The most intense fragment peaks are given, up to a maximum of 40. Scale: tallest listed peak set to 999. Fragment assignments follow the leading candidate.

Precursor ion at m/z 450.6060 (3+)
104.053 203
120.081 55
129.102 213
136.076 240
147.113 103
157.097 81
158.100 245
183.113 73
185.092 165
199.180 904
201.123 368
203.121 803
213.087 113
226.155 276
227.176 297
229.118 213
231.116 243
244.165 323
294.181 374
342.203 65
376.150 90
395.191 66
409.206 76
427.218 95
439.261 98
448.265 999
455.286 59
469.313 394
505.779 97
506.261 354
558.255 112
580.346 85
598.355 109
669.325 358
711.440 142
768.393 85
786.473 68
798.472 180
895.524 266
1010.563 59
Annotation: 147.113 is y1+ | 244.165 is y2+ | 469.313 is y4+ | 598.355 is y5+ | 711.440 is y6+ | 798.472 is y7+ | 895.524 is y8+ | 448.265 is y8++ | 505.779 is y9++ | 227.176 is b2+ | 455.286 is b4+ | 129.102 is y1-H2O+ | 226.155 is y2-H2O+ | 580.346 is y5-H2O+ | 439.261 is y8-H2O++ | 199.180 is a2+ | 157.097 is internal-PS-CO | 183.113 is internal-SL-H2O | 185.092 is internal-PS | 201.123 is internal-SL | 213.087 is internal-DP | 229.118 is internal-LD | 342.203 is internal-ILD | 427.218 is internal-PSLE
Matches:
#1 IILDPSLEPKPK - 0.99
Precursor error: -0.3 ppm
Cleavages seen: 9 of 11
Neutral mass: 1348.796 Da

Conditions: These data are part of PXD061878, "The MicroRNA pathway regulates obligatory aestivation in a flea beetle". Origin (species): Psylliodes chrysocephalus. Experimental condition: material: whole body, adult females (pool of 4). Digestion enzyme: trypsin. The mass spectrometer used was Q Exactive, with HCD as the fragmentation method.